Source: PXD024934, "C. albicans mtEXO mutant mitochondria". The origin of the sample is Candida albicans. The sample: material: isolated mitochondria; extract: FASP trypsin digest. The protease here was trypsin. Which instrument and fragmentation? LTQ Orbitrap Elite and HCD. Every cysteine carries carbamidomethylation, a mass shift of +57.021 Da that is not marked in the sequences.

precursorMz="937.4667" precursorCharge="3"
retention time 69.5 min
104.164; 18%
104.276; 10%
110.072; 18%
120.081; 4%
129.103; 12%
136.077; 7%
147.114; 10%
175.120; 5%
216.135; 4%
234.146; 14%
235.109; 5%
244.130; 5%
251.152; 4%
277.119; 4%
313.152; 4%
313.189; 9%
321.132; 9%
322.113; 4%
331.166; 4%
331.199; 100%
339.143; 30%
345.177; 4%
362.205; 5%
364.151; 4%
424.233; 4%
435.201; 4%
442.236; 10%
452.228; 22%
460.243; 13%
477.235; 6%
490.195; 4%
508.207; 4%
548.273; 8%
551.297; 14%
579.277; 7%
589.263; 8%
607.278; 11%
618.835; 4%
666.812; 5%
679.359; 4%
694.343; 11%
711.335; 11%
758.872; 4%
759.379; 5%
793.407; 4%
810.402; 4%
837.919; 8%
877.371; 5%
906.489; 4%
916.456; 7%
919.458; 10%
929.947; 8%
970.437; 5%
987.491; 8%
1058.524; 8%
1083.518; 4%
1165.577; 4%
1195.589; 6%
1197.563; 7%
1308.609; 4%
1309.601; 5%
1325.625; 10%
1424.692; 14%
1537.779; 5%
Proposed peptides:
1. YPNQQEHLAHNIAVHAAGADAAIQDR, good, 90%
PTMs: none
Calculated monoisotopic mass: 2809.3644 Da
Mass error: +4.9 ppm
Intensity explained: 13%
Annotated peaks: {"175.120": "y1", "916.456": "y9", "987.491": "y10", "1058.524": "y11", "1195.589": "y12", "666.812": "b11^2+", "758.872": "b13^2+", "110.072": "H immonium", "136.077": "Y immonium", "759.379": "b13^2+ 13C"}